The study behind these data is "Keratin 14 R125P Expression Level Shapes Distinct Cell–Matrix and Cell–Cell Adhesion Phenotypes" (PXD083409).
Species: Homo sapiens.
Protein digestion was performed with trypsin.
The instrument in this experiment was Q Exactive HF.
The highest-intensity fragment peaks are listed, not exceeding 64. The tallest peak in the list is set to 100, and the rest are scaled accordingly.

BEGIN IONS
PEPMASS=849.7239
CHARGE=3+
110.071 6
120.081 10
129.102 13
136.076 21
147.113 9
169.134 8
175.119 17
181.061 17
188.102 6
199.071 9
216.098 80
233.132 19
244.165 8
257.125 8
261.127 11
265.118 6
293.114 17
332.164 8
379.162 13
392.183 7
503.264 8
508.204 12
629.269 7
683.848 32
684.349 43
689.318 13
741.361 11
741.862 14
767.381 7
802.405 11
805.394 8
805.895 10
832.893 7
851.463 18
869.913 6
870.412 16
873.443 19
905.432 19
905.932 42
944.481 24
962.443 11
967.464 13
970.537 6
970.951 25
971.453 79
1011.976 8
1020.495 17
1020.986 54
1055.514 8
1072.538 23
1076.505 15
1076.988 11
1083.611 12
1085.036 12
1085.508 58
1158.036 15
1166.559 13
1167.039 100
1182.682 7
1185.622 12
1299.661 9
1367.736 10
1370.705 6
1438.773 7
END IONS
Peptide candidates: {"SQYEVMAEQN[+0.9840]RKDAEAWFTSR": "90%"}
Modifications: deamidation on N10 | Calculated monoisotopic mass: 2546.1496 Da | Precursor mass error: +0.1 ppm | Intensity explained: 33% | Cleavages seen: 12 of 20 | Order not shown by the fragments: S1-Q2, R11-D13, A14-E15, A16-S20
Fragment matches:
imm(F)	120.081
imm(Y)	136.076
y1	175.119
a2	188.102
b2-NH3	199.071
b2	216.098
b3	379.162
internal YEV	392.183
b4	508.204
y11++	683.848
y11++ isotope	684.349
y12++	741.361
y12++ isotope	741.862
y6	767.381
y13++	805.394
y13++ isotope	805.895
y14++	869.913
y15++	905.432
y16-NH3++	962.443
y8	967.464
y16++	970.951
y17-NH3++	1011.976